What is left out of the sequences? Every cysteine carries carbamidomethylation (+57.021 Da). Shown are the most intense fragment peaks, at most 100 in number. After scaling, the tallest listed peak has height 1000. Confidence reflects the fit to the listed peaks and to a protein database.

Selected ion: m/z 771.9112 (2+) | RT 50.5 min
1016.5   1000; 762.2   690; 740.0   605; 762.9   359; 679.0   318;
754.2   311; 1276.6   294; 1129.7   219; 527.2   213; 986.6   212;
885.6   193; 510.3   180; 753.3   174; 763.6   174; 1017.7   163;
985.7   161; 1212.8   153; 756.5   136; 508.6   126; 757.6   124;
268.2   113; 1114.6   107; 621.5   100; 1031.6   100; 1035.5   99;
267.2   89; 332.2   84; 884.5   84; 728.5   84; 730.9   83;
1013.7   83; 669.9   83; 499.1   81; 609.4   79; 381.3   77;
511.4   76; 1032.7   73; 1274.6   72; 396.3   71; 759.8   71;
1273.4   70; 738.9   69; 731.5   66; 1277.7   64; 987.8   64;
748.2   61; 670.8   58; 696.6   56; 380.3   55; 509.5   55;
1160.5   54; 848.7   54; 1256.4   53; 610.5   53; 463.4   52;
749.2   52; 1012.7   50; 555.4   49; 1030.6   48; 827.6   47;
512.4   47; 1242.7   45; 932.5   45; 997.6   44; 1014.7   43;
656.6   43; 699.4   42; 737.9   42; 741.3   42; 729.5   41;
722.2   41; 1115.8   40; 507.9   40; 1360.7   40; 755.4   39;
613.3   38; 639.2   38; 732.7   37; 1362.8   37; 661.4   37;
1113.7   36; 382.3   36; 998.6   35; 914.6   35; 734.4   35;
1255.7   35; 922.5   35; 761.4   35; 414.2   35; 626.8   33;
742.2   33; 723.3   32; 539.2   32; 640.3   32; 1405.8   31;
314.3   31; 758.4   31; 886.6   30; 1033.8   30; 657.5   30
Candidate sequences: {"HEM(ox)LPANLIQAQR(+6)": "99%"}
Modified residues: oxidation on M3 and a heavy SILAC label on R13; Monoisotopic mass: 1541.8080 Da; Share of listed intensity explained: 29%; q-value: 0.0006; Source protein: 6-phosphogluconate dehydrogenase, decarboxylating (Pgd, Q9DCD0); Protein positions: 435-447; Observed mass: 1541.808 Da; Order not fixed by the main ion series: P5-N7, A11-Q12
Ions assigned: 1016.5 = y9 | 762.9 = precursor-H2O^2 | 1276.6 = y11 | 1129.7 = y10 | 527.2 = b4 | 1017.7 = y9 iso1 | 621.5 = y5 | 1035.5 = b9 | 267.2 = b2 | 499.1 = a4 | 1277.7 = y11 iso1 | 380.3 = y3 | 1362.8 = b12 | 734.4 = y6 | 922.5 = b8 | 414.2 = b3 | 1405.8 = y12

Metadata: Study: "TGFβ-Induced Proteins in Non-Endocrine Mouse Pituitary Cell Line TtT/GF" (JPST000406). Sample origin: Mus musculus. Sample details: strain: TtT/GF; material: cultured cells; silac mix: vehicle (light) and TGFβ (heavy); fraction: fraction 13. The sample was digested using trypsin. Instrument used: LTQ Orbitrap. The fragment scans are low resolution (about ±0.5 m/z).